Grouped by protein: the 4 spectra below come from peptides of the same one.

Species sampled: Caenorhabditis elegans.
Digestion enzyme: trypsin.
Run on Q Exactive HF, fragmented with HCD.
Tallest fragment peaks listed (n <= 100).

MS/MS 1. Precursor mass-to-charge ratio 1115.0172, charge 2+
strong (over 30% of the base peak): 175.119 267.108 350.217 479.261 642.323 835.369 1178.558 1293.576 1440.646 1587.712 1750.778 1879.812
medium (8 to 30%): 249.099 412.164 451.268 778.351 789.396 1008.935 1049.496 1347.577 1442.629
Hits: {"VIHEYFFDETIGSQC(+57.02)LDR": "confident, 99%"}
Assignments: y1 = 175.119 | y6 = 778.351 | y7 = 835.369 | y9 = 1049.496 | y10 = 1178.558 | y11 = 1293.576 | y12 = 1440.646 | y13 = 1587.712 | y14 = 1750.778 | y15 = 1879.812 | y16++ = 1008.935 | b3 = 350.217 | b4 = 479.261 | b5 = 642.323 | b6 = 789.396 | a4 = 451.268 | int(HE-H2O) = 249.099 | int(HE) = 267.108

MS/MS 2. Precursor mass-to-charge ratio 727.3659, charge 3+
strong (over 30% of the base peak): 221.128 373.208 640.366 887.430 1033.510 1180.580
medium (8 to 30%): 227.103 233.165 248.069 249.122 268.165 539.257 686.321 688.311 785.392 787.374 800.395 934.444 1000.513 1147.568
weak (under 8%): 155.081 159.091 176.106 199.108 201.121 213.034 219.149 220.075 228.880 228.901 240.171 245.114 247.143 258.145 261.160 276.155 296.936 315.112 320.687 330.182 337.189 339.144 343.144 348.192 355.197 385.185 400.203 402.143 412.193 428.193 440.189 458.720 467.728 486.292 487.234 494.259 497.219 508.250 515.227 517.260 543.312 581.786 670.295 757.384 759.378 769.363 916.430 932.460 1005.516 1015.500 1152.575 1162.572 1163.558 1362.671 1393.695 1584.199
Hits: {"TFTSNHVFVFISC(+57.02)PGLPEK": "confident, 99%"}
Assignments: y2 = 276.155 | y3 = 373.208 | y4 = 486.292 | y5 = 543.312 | y6 = 640.366 | y6++ = 320.687 | y7 = 800.395 | y8 = 887.430 | y9 = 1000.513 | b2 = 249.122 | b6 = 688.311 | b7 = 787.374 | b8 = 934.444 | b8++ = 467.728 | b9 = 1033.510 | b9++ = 517.260 | b10 = 1180.580 | y2-H2O = 258.145 | y3-H2O = 355.197 | b6-H2O = 670.295 | b7-H2O = 769.363 | b7-H2O++ = 385.185 | b8-H2O = 916.430 | b8-H2O++ = 458.720 | b9-H2O = 1015.500 | b9-H2O++ = 508.250 | b10-H2O = 1162.572 | b10-NH3 = 1163.558 | b10-H2O++ = 581.786 | a2 = 221.128 | a7 = 759.378 | a9 = 1005.516 | int(PG) = 155.081 | int(PE-CO) = 199.108 | int(IS) = 201.121 | int(VF-CO) = 219.149 | int(SC(+57.02)-CO) = 220.075 | int(PE) = 227.103 | int(FI-CO) = 233.165 | int(VF) = 247.143 | int(SC(+57.02)) = 248.069 | int(FI) = 261.160 | int(PGL) = 268.165 | int(C(+57.02)PG) = 315.112 | int(FIS-H2O) = 330.182 | int(SNH) = 339.144 | int(FIS) = 348.192 | int(SC(+57.02)PG) = 402.143 | int(C(+57.02)PGL) = 428.193 | int(TSNH) = 440.189 | int(PGLPE) = 494.259

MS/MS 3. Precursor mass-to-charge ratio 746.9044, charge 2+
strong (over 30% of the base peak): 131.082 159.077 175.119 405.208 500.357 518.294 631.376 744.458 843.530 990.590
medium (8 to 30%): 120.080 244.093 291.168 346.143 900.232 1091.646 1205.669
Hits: {"SAENTFVIILNGSK": "confident, 99%"}
Assignments: y3 = 291.168 | y4 = 405.208 | y5 = 518.294 | y6 = 631.376 | y7 = 744.458 | y8 = 843.530 | y9 = 990.590 | y10 = 1091.646 | y11 = 1205.669 | b2 = 159.077 | a2 = 131.082 | int(EN) = 244.093 | imm(F) = 120.080

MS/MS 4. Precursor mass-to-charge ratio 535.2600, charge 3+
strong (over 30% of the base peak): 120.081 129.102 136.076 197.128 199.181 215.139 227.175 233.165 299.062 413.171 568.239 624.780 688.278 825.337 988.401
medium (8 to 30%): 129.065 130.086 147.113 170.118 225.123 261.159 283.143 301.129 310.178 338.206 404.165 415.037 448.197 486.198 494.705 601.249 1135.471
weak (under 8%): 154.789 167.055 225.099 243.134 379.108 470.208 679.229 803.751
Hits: {"EILLFYHSMC(+57.02)YK": "confident, 99%"}
Assignments: y1 = 147.113 | y2 = 310.178 | y3 = 470.208 | y4 = 601.249 | y4++ = 301.129 | y5 = 688.278 | y6 = 825.337 | y6++ = 413.171 | y7 = 988.401 | y7++ = 494.705 | y8 = 1135.471 | y8++ = 568.239 | y9++ = 624.780 | b2 = 243.134 | y1-H2O = 129.102 | y1-NH3 = 130.086 | y6-H2O++ = 404.165 | b2-H2O = 225.123 | b3-H2O = 338.206 | a2 = 215.139 | int(IL-CO) = 199.181 | int(HS) = 225.099 | int(IL) = 227.175 | int(LF-CO) = 233.165 | int(LF) = 261.159 | int(SMC(+57.02)) = 379.108 | int(FYH) = 448.197 | imm(F) = 120.081 | imm(Y) = 136.076

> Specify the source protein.
Acetyl-CoA carboxylase (pod-2, H2L0M0).